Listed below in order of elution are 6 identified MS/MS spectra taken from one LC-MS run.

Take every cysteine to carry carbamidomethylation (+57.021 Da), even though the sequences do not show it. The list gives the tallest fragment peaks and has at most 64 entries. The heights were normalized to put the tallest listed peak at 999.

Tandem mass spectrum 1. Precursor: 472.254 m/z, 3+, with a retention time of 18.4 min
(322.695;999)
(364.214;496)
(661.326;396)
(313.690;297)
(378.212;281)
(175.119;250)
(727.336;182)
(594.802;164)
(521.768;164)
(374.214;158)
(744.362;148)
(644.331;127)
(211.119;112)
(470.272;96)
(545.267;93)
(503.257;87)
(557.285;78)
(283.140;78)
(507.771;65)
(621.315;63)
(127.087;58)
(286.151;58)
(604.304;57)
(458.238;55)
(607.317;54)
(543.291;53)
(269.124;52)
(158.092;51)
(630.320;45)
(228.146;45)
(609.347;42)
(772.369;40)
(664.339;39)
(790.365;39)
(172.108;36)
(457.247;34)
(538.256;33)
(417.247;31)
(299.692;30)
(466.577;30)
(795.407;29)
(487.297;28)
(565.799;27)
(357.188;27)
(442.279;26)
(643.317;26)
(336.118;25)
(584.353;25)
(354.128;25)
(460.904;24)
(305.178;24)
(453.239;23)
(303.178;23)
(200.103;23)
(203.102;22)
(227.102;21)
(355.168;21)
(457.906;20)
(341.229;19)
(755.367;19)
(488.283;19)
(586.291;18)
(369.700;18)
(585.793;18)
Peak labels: [(175.119, "y1 +R"), (303.178, "y2 +Q"), (374.214, "y3 +A"), (503.257, "y4 +E"), (604.304, "y5 +T"), (661.326, "y6 +G"), (228.146, "b2 +AR"), (341.229, "b3 +L"), (470.272, "b4 +E"), (313.690, "b5^2+ +R"), (158.092, "y1-NH3"), (286.151, "y2-NH3"), (357.188, "y3-NH3"), (586.291, "y5-H2O"), (643.317, "y6-H2O"), (585.793, "y10-NH3^2+"), (211.119, "b2-NH3"), (609.347, "b5-NH3"), (305.178, "b5-NH3^2+"), (442.279, "a4"), (466.577, "prec-NH3^3+")]
Best match: ARLERQGTEAQR (firm, 99%)
Calculated mass: 1413.7437 Da
Protein: Filensin (BFSP1, Q12934)
Protein's organism: Homo sapiens
Residues whose order the peaks leave open: A1-R2

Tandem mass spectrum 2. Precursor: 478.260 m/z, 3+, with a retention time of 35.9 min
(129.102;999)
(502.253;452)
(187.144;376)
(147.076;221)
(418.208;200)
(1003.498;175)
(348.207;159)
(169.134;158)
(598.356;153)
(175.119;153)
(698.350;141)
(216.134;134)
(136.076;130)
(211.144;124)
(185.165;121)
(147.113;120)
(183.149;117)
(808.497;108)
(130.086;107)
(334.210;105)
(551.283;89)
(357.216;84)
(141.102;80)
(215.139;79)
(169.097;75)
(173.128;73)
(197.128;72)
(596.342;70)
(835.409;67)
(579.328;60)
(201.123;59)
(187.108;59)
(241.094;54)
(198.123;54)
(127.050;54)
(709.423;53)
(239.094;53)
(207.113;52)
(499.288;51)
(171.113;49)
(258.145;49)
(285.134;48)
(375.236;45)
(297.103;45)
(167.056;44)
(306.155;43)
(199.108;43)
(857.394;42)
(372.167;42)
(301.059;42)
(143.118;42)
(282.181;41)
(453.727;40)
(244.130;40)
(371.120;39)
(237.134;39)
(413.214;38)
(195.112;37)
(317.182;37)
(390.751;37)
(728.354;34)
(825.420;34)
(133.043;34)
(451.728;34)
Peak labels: [(147.113, "y1 +K"), (551.283, "y4 +FQE"), (698.350, "y5 +F"), (835.409, "y6 +H"), (418.208, "y6^2+"), (453.727, "y7^2+ +A"), (1003.498, "y8 +P"), (502.253, "y8^2+"), (216.134, "b2 +SK"), (317.182, "b3 +T"), (598.356, "b6 +IPA"), (129.102, "y1-H2O"), (130.086, "y1-NH3"), (258.145, "y2-H2O"), (198.123, "b2-H2O"), (199.108, "b2-NH3"), (282.181, "IPA internal"), (306.155, "PAH internal"), (728.354, "PAHFFQ internal")]
Best match: SKTIPAHFFQEK (firm, 99%)
Calculated mass: 1431.7510 Da
Protein: Lengsin (LGSN, Q5TDP6)
Protein's organism: Homo sapiens
Residues whose order the peaks leave open: S1-K2, F9-E11

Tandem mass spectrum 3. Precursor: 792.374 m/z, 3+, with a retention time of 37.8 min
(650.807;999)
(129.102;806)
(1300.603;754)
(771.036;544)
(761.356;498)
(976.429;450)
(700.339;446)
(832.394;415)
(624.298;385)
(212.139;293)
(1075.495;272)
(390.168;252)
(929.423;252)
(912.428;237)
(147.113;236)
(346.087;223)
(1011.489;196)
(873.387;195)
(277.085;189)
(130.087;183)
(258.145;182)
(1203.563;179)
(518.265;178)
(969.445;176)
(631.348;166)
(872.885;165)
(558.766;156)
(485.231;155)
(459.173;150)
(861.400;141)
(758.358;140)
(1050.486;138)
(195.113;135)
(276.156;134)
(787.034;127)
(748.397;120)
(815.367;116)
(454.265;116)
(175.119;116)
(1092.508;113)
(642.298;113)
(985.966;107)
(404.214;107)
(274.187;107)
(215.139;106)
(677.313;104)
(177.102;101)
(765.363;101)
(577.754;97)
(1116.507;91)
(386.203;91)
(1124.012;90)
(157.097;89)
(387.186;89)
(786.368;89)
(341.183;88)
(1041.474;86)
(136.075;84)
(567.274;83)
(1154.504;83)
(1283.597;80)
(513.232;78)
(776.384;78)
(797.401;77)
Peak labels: [(147.113, "y1 +K"), (276.156, "y2 +E"), (404.214, "y3 +Q"), (567.274, "y4 +Y"), (624.298, "y5 +G"), (761.356, "y6 +H"), (832.394, "y7 +A"), (969.445, "y8 +H"), (485.231, "y8^2+"), (558.766, "y9^2+ +F"), (1203.563, "y10 +S"), (1300.603, "y11 +P"), (650.807, "y11^2+"), (700.339, "y12^2+ +V"), (815.367, "y14^2+ +DD"), (872.885, "y15^2+ +D"), (929.423, "y16^2+ +I"), (985.966, "y17^2+ +I"), (1124.012, "y19^2+ +M[Oxidation]E"), (518.265, "b4"), (631.348, "b5 +I"), (861.400, "b7 +DD"), (976.429, "b8 +D"), (1075.495, "b9 +V"), (1050.486, "b18^2+"), (129.102, "y1-H2O"), (130.087, "y1-NH3"), (258.145, "y2-H2O"), (386.203, "y3-H2O"), (387.186, "y3-NH3"), (642.298, "y11-NH3^2+"), (212.139, "b2-CH4SO"), (341.183, "b3-CH4SO"), (454.265, "b4-CH4SO"), (797.401, "b7-CH4SO"), (912.428, "b8-CH4SO"), (1041.474, "b18-H2O^2+"), (771.036, "prec-CH4SO^3+"), (786.368, "prec-H2O^3+"), (277.085, "M[Oxidation]E internal"), (346.087, "DDD internal"), (390.168, "M[Oxidation]EI internal"), (459.173, "IDDD internal"), (677.313, "PSFHAH internal"), (136.075, "imm. Y"), (873.387, "y15^2+ 13C")]
Best match: KM[Oxidation]EIIDDDVPSFHAHGYQEK (firm, 99%)
Calculated mass: 2374.0900 Da
Protein: Beta-crystallin B2 (CRYBB2, P43320)
Protein's organism: Homo sapiens
Residues whose order the peaks leave open: M2-E3

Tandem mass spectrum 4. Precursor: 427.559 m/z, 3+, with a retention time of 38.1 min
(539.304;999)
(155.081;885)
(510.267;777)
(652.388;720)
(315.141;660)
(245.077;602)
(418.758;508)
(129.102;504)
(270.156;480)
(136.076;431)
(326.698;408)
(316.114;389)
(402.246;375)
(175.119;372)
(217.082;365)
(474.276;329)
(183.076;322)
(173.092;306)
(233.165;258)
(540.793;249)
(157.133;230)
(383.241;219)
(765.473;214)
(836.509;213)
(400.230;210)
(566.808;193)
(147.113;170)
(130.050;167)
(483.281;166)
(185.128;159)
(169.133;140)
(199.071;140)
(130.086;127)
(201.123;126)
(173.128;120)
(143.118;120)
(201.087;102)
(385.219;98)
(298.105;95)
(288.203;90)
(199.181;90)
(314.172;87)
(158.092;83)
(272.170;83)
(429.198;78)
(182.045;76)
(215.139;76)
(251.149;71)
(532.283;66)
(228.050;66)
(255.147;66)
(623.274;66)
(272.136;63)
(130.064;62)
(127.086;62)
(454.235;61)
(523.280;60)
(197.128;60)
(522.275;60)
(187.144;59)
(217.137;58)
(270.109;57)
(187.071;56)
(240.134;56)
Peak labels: [(175.119, "y1 +R"), (288.203, "y2 +L"), (402.246, "y3 +N"), (539.304, "y4 +H"), (270.156, "y4^2+"), (652.388, "y5 +L"), (326.698, "y5^2+"), (765.473, "y6 +L"), (383.241, "y6^2+"), (836.509, "y7 +A"), (418.758, "y7^2+"), (483.281, "y8^2+ +E"), (540.793, "y9^2+ +D"), (201.087, "b2 +EA"), (316.114, "b3 +D"), (158.092, "y1-NH3"), (385.219, "y3-NH3"), (522.275, "y4-NH3"), (474.276, "y8-H2O^2+"), (532.283, "y9-NH3^2+"), (183.076, "b2-H2O"), (298.105, "b3-H2O"), (173.092, "a2"), (157.133, "AL-CO internal"), (185.128, "AL internal"), (187.071, "AD internal"), (217.082, "DE-CO internal"), (245.077, "DE internal"), (251.149, "LH internal"), (314.172, "EAL internal"), (429.198, "DEAL internal")]
Best match: EADEALLHNLR (firm, 99%)
Calculated mass: 1279.6521 Da
Protein: Filensin (BFSP1, Q12934)
Protein's organism: Homo sapiens
Residues whose order the peaks leave open: E1-A2

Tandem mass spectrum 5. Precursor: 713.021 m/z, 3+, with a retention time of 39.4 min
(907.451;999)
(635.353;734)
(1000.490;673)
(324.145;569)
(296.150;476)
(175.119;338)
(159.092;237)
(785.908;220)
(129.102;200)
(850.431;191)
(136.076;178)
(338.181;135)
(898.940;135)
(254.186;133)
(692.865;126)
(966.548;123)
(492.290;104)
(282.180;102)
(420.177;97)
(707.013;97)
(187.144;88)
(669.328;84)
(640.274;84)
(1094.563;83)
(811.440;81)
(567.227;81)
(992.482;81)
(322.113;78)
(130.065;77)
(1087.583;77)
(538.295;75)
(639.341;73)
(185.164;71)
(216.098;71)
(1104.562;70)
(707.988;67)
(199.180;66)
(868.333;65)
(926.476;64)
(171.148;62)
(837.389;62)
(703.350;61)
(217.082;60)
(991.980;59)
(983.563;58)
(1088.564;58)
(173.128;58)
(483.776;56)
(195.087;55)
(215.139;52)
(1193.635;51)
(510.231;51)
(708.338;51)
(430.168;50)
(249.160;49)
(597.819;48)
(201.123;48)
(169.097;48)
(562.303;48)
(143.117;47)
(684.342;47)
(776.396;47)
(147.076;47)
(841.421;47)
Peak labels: [(175.119, "y1 +R"), (492.290, "y8^2+"), (635.353, "y11^2+ +ASQ"), (692.865, "y12^2+ +D"), (785.908, "y13^2+ +W"), (850.431, "y14^2+ +E"), (907.451, "y15^2+ +N"), (1000.490, "y16^2+ +W"), (324.145, "b2 +HW"), (567.227, "b4 +NE"), (868.333, "b6 +WD"), (966.548, "y8-NH3"), (483.776, "y8-NH3^2+"), (841.421, "y14-H2O^2+"), (898.940, "y15-NH3^2+"), (991.980, "y16-NH3^2+"), (420.177, "b3-H2O"), (296.150, "a2"), (707.013, "prec-H2O^3+"), (216.098, "SQ internal"), (430.168, "WNE internal"), (159.092, "imm. W"), (992.482, "y16-NH3^2+ 13C")]
Best match: HWNEWDASQPQLQSVRR (firm, 99%)
Calculated mass: 2136.0249 Da
Protein: Beta-crystallin B3 (CRYBB3, P26998)
Protein's organism: Homo sapiens
Residues whose order the peaks leave open: A7-Q9, P10-R16

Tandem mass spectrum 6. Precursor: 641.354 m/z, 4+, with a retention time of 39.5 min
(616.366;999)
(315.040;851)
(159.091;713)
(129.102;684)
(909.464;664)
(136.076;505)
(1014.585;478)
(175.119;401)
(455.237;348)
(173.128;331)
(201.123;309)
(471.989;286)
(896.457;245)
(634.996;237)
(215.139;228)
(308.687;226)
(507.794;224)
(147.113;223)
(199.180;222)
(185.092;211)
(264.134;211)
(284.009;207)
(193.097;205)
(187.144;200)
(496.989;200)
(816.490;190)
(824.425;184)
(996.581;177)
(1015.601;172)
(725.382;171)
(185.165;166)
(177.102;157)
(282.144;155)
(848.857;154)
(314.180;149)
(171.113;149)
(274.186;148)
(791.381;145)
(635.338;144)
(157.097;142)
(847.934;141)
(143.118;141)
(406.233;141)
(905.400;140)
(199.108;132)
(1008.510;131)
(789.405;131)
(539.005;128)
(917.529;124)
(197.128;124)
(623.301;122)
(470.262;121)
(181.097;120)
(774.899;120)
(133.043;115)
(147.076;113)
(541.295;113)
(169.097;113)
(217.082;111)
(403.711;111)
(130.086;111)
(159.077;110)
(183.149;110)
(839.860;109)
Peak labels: [(147.113, "y1 +K"), (406.233, "y4 +TSA"), (616.366, "y6 +PI"), (308.687, "y6^2+"), (816.490, "y8 +TV"), (917.529, "y9 +T"), (1014.585, "y10 +P"), (507.794, "y10^2+"), (314.180, "b4"), (824.425, "b10"), (1008.510, "b12 +PS"), (774.899, "b18^2+"), (129.102, "y1-H2O"), (130.086, "y1-NH3"), (201.123, "y2-NH3"), (996.581, "y10-H2O"), (169.097, "b2-NH3"), (403.711, "b10-H2O^2+"), (264.134, "PSP-H2O internal"), (282.144, "PSP internal"), (470.262, "PGTTL internal"), (541.295, "PGTTLA internal")]
Best match: GKGAPPAGTSPSPGTTLAPTTVPITSAK (good, 90%)
Calculated mass: 2561.3701 Da
Protein: Beta-crystallin B1 (CRYBB1, P53674)
Protein's organism: Homo sapiens
Residues whose order the peaks leave open: G1-A4, P5-S10, P11-S12, P13-A18, T21-V22, P23-I24, T25-A27

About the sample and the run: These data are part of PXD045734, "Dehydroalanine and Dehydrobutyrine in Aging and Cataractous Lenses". Sample from Homo sapiens. Experimental condition: material: lens fiber cells; extract: urea-insoluble fraction; lens region: cortex. Enzyme used for proteolysis: trypsin. Instrument = Q Exactive; fragmentation = HCD.